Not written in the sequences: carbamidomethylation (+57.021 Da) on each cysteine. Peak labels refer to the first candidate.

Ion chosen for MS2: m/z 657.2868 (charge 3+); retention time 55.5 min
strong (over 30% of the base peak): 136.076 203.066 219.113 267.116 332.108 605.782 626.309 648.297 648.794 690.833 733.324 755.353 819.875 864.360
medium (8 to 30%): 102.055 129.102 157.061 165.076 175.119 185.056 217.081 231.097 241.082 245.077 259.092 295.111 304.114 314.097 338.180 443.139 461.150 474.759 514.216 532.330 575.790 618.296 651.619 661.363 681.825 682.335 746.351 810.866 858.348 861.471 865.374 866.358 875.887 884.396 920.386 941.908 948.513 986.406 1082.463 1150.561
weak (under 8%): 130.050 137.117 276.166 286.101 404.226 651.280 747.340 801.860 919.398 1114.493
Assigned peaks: 175.119 (y1 +R), 276.166 (y2 +T), 404.226 (y3 +Q), 661.363 (y5 +EK), 861.471 (y7 +SL), 948.513 (y8 +S), 474.759 (y8 2+), 1150.561 (y10 +SD), 575.790 (y10 2+), 626.309 (y11 2+ +T), 690.833 (y12 2+ +E), 755.353 (y13 2+ +E), 819.875 (y14 2+ +E), 884.396 (y15 2+ +E), 941.908 (y16 2+ +N(deam)), 203.066 (b2 +SN(deam)), 332.108 (b3 +E), 461.150 (b4 +E), 681.825 (y12-H2O 2+), 746.351 (y13-H2O 2+), 810.866 (y14-H2O 2+), 875.887 (y15-NH3 2+), 185.056 (b2-H2O), 314.097 (b3-H2O), 443.139 (b4-H2O), 304.114 (a3), 651.280 (parent-H2O 3+), 217.081 (internal N(deam)E-CO), 231.097 (internal ET), 241.082 (internal EE-H2O), 245.077 (internal N(deam)E), 259.092 (internal EE), 102.055 (imm E)
What it could be:
#1 SN(deam)EEEETSDSSLEKQTR (0.99)
Molecular formula: C76H124N22O39
Calculated mass: 1968.8396 Da
Protein's organism: Homo sapiens

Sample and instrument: The sample originates from Homo sapiens. Conditions of this sample: material: prostate tissue, FFPE radical prostatectomy; extract: whole cell protein extract, FASP digest; method: super-SILAC spike-in, SAX fractionation, Q Exactive. Proteolytic enzyme: trypsin. Fragmentation = HCD.